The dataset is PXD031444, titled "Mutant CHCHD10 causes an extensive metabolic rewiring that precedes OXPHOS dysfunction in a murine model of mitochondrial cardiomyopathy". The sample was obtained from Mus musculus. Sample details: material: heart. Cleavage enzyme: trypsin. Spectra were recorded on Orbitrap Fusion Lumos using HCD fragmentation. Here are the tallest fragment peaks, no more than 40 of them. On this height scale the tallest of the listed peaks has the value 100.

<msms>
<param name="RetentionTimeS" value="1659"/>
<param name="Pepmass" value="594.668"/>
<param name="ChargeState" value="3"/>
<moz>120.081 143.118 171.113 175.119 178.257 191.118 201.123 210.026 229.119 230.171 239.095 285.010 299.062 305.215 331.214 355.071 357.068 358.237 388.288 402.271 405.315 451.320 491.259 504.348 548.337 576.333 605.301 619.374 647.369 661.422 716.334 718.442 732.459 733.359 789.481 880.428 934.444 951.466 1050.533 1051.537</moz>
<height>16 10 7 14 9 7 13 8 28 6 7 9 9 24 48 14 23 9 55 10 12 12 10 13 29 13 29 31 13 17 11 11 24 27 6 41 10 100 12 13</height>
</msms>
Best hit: IDK(tmtpro)AVAFQNSQTR
Posterior probability: 0.99
Other possibilities: nothing close
Modified residues: a TMTpro tag on K3 | Backbone bonds with an ion: 9 of 12 | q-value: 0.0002 | Organism: Mus musculus | Order not shown by the fragments: I1-D2, S10-T12
Matched peaks: F immonium (120.081), int(AV-CO) (143.118), int(AV) (171.113), y1 (175.119), a2 (201.123), b2 (229.119), cleaved tag (305.215), b3^2+ (331.214), y4 (491.259), int(K(tmtpro)A) (504.348), int(DK(tmtpro)) (548.337), y5 (605.301), int(DK(tmtpro)A) (619.374), b3 (661.422), y6-NH3 (716.334), int(DK(tmtpro)AV) (718.442), b4 (732.459), y6 (733.359), y7 (880.428), y8-NH3 (934.444), y8 (951.466), y9 (1050.533), y9 13C (1051.537)